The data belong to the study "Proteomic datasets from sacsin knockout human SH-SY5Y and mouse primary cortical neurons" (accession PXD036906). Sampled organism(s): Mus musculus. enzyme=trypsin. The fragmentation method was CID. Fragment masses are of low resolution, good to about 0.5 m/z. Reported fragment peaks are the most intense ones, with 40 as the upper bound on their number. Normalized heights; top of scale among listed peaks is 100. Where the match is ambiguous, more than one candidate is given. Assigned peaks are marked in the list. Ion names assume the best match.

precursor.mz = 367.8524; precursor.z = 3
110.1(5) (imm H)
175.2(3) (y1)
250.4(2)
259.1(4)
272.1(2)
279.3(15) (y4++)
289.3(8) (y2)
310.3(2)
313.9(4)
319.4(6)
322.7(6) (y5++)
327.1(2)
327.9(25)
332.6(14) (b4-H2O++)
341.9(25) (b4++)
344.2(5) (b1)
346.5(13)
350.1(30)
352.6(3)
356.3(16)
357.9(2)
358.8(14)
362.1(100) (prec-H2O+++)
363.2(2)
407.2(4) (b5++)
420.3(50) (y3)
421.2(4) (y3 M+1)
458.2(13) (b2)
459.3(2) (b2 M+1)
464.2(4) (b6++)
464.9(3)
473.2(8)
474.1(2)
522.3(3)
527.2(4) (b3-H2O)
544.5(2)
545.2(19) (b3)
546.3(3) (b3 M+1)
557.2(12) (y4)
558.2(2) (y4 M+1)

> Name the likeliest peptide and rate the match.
{"(+229.16)-NNSHMNR": "99%"}

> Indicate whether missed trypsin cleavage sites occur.
None present.

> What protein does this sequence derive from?
THUMP domain-containing protein 1 (Thumpd1, Q99J36), residues 204 to 210.